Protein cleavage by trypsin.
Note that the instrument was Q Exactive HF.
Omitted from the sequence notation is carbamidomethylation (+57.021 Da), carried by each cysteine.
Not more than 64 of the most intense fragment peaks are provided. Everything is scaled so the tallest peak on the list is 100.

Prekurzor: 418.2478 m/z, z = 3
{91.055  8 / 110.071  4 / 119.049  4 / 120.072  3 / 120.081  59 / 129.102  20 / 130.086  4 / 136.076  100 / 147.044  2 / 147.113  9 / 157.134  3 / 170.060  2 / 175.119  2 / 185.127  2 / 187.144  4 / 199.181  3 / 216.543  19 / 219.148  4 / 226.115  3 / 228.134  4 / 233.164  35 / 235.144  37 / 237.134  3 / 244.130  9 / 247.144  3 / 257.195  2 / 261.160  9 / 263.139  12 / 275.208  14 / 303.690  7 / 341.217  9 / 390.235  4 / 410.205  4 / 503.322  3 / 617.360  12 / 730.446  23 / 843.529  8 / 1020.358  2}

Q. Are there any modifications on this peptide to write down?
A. No, none to report.

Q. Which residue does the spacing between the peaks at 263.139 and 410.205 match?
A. The match is phenylalanine (F): gap 147.066, residue mass 147.068.

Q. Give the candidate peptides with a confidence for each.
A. YVFILNIDKK
Est. probability: 0.99

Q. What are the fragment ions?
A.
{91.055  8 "?" / 110.071  4 "?" / 119.049  4 "?" / 120.072  3 "?" / 120.081  59 "Imm-F" / 129.102  20 "y_1-H2O" / 130.086  4 "y_1-NH3" / 136.076  100 "Imm-Y" / 147.044  2 "?" / 147.113  9 "y_1" / 157.134  3 "?" / 170.060  2 "?" / 175.119  2 "?" / 185.127  2 "?" / 187.144  4 "?" / 199.181  3 "?" / 216.543  19 "?" / 219.148  4 "VF-CO internal" / 226.115  3 "?" / 228.134  4 "LN internal" / 233.164  35 "FI-CO internal" / 235.144  37 "a_2" / 237.134  3 "?" / 244.130  9 "DK internal" / 247.144  3 "VF internal" / 257.195  2 "y_2-H2O" / 261.160  9 "FI internal" / 263.139  12 "b_2" / 275.208  14 "y_2" / 303.690  7 "?" / 341.217  9 "ILN internal" / 390.235  4 "y_3" / 410.205  4 "b_3" / 503.322  3 "y_4" / 617.360  12 "y_5" / 730.446  23 "y_6" / 843.529  8 "y_7" / 1020.358  2 "?"}

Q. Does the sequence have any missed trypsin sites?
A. The sequence shows 1: after K9.

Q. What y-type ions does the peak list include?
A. y1, y2, y3, y4, y5, y6 and y7.